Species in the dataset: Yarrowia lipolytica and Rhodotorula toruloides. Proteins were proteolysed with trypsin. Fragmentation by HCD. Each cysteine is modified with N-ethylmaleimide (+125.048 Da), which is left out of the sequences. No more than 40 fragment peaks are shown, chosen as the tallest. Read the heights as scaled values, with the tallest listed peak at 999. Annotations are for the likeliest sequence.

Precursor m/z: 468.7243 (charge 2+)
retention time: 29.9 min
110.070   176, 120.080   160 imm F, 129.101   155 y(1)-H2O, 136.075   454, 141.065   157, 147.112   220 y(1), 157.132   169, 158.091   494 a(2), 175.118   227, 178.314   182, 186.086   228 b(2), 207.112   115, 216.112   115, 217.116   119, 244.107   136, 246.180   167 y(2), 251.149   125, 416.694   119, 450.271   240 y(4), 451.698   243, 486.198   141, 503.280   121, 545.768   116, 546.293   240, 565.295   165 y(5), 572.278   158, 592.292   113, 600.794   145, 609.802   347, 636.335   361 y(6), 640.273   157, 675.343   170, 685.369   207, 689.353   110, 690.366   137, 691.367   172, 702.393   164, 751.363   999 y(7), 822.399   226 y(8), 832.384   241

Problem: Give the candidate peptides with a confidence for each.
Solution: NADADGFVK
Probability: 0.99

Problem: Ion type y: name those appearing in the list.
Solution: y1, y2, y4, y5, y6, y7 and y8.

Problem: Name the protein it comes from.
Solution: Dihydrolipoyl dehydrogenase (Rt10032_c10g4345, A0A511KIW0, Rhodotorula toruloides), residues 448 to 456; it is shared, with other genes numbering 3.

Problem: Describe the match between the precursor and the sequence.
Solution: The error is -0.9 ppm relative to the theoretical m/z of 468.7247.